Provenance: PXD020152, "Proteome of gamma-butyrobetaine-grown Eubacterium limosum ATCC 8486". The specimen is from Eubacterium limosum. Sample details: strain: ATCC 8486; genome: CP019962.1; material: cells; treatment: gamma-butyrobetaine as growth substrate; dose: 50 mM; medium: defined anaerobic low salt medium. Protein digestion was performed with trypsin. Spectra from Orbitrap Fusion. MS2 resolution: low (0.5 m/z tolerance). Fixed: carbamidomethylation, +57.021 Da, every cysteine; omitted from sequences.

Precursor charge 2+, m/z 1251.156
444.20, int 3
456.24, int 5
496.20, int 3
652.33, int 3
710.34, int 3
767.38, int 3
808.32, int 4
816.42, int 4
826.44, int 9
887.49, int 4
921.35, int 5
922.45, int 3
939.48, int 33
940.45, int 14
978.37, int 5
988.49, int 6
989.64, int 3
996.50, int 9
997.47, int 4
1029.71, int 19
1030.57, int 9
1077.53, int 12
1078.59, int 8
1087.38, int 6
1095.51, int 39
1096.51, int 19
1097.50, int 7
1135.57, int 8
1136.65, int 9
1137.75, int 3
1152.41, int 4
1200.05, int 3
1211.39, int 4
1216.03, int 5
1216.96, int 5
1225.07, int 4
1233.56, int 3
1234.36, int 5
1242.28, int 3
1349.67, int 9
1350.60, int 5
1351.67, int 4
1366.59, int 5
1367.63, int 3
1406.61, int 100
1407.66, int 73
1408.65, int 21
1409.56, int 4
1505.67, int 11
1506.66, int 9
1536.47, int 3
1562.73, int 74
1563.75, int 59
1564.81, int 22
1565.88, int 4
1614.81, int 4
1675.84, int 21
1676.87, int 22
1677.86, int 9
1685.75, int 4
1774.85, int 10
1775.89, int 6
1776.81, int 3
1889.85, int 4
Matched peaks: 456.24 is y(4)+; 816.42 is y(7)+ +CTV; 887.49 is y(8)+ +A; 988.49 is y(9)+ +T; 1135.57 is y(10)+ +F; 1349.67 is y(12)+ +VD; 1406.61 is y(13)+ +G; 1505.67 is y(14)+ +V; 1562.73 is y(15)+ +G; 1675.84 is y(16)+ +I; 1774.85 is y(17)+ +V; 1889.85 is y(18)+ +D; 1029.71 is y(20)++ +PA; 1136.65 is y(22)++ +VD; 444.20 is b(4)+; 826.44 is b(8)+; 939.48 is b(9)+ +I; 996.50 is b(10)+ +G; 1095.51 is b(11)+ +V; 1152.41 is b(12)+ +G; 1366.59 is b(14)+ +VD; 1614.81 is b(16)+ +FT; 1685.75 is b(17)+ +A; 710.34 is b(7)-NH3+; 808.32 is b(8)-H2O+; 921.35 is b(9)-H2O+; 978.37 is b(10)-H2O+; 1077.53 is b(11)-H2O+; 1242.28 is prec-H2O++; 940.45 is b(9)+ M+1; 989.64 is y(9)+ M+1; 997.47 is b(10)+ M+1; 1096.51 is b(11)+ M+1; 1350.60 is y(12)+ M+1; 1367.63 is b(14)+ M+1; 1407.66 is y(13)+ M+1; 1506.66 is y(14)+ M+1; 1563.75 is y(15)+ M+1; 1676.87 is y(16)+ M+1; 1775.89 is y(17)+ M+1
Potential peptides:
1. TQVDPADVIGVGVDFTACTVLPVK: high
Molecular formula: C111H181N27O36S; Calculated monoisotopic mass: 2500.2883 Da; Cleavages seen: 14 of 23; Protein: Ribulokinase (araB, A0AAC9QUT7); Residues: 77-100; Taxon: Eubacterium limosum; Measured neutral mass: 2500.297 Da; Order not shown by the fragments: T1-Q2, V3-D4, P5-A6, V13-D14, C18-V20, L21-K24